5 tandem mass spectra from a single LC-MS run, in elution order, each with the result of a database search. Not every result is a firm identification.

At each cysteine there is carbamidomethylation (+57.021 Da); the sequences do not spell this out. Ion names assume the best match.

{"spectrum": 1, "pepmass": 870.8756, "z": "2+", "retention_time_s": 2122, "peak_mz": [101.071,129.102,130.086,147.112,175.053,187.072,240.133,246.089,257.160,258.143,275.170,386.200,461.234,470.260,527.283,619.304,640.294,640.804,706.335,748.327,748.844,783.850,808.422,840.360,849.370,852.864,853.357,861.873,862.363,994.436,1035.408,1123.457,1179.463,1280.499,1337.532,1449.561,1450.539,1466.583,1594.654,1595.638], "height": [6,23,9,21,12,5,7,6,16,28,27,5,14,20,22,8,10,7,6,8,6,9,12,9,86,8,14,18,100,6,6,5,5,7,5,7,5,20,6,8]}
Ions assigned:
101.071  imm(Q)
129.102  y1-H2O
130.086  y1-NH3
147.112  y1
175.053  b1
187.072  internal EG
246.089  b2
257.160  y2-H2O
258.143  y2-NH3
275.170  y2
386.200  y3-H2O
461.234  y4
619.304  y6
640.294  y13 2+
706.335  y7
748.327  y15 2+
783.850  y16 2+
861.873  p-H2O 2+
862.363  p-NH3 2+
994.436  y11
1035.408  b10
1179.463  b12
1280.499  b13
1337.532  b14
1449.561  b15-NH3
1466.583  b15
Sequences that fit: {"(+43.01)-MASEREGSGSSGTGEQK": "99%"}
Calculated mass: 1739.7381 Da
Taxon: Homo sapiens

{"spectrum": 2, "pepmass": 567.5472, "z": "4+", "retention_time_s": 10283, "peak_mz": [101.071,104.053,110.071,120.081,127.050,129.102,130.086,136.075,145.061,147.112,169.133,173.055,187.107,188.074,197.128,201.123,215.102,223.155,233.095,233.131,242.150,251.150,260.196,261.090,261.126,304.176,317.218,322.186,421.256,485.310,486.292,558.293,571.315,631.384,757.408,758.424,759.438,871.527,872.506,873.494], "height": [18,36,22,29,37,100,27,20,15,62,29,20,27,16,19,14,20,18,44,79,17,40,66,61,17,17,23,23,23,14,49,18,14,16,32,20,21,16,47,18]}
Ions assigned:
129.102  y1-H2O
130.086  y1-NH3
145.061  a2
147.112  y1
173.055  b2
260.196  y2
757.408  y7
Sequences that fit: {"GDVDVTGPKVEGDLKGPEVDLK": "60%"}

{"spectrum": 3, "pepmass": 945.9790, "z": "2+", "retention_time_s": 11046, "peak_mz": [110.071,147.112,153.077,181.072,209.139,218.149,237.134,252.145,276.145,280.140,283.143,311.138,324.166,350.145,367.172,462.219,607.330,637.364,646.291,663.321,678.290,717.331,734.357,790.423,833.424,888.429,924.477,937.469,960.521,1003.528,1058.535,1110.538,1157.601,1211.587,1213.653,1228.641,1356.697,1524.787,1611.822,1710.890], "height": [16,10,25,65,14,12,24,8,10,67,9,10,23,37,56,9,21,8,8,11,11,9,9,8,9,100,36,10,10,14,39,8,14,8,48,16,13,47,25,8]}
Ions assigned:
110.071  imm(H)
147.112  y1
153.077  a1
181.072  b1
218.149  y2
252.145  a2
280.140  b2
367.172  b3
462.219  y4
663.321  b7
678.290  y6
734.357  b8
833.424  b9
888.429  y8
937.469  p-NH3 2+
1003.528  b11
1058.535  y10
1157.601  y11
1228.641  y12
1356.697  y14
1524.787  y16
1611.822  y17
1710.890  y18
Sequences that fit: {"(+43.01)-HVSPAGAAVGIPLSEDEAK": "99%"}
Calculated mass: 1889.9483 Da
Taxon: Homo sapiens

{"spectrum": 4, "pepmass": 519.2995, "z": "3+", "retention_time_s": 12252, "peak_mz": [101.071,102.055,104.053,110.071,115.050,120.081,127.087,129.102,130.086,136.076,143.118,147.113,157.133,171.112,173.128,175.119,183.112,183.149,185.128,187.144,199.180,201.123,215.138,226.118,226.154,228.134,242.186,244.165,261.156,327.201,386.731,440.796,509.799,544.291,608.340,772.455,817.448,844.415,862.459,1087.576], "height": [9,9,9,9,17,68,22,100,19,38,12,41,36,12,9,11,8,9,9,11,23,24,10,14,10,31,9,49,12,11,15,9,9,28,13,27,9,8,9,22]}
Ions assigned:
101.071  imm(Q)
115.050  b1
129.102  y1-H2O
130.086  y1-NH3
136.076  imm(Y)
147.113  y1
226.154  b4-H2O 2+
228.134  b2
244.165  y2
544.291  y9 2+
608.340  y10 2+
862.459  y7
1087.576  y9
Sequences that fit: {"(+43.01)-AIIKPQYVDQIPK": "99%"}
Calculated mass: 1554.8770 Da
Taxon: Homo sapiens

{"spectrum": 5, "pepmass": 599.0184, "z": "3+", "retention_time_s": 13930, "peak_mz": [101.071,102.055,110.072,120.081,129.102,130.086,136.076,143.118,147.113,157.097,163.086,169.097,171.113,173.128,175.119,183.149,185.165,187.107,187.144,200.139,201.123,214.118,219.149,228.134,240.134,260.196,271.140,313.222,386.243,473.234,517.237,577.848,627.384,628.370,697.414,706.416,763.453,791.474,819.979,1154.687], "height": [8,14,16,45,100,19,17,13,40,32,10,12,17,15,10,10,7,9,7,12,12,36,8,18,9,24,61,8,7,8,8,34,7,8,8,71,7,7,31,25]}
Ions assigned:
102.055  imm(E)
129.102  a1
130.086  y1-NH3
143.118  internal GI-CO
147.113  y1
157.097  b1
171.113  internal GI
173.128  internal TV-CO
201.123  internal TV
214.118  b2
228.134  internal GGI
260.196  y2
271.140  b3
577.848  y11 2+
627.384  y12 2+
628.370  y6-H2O
697.414  y14-H2O 2+
706.416  y14 2+
791.474  y16 2+
819.979  y17 2+
1154.687  y11
Sequences that fit: {"(+43.01)-IGGIGTVPVGRVETGVLK": "90%"}
Calculated mass: 1794.0363 Da

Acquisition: Derived from Homo sapiens. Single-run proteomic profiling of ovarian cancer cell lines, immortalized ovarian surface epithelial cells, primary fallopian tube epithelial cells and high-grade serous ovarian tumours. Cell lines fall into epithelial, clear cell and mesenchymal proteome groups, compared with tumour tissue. Recorded for this sample: material: cell line; strain: TYKNUCP. The peptides come from proteins digested with trypsin. MS/MS fragmentation: HCD.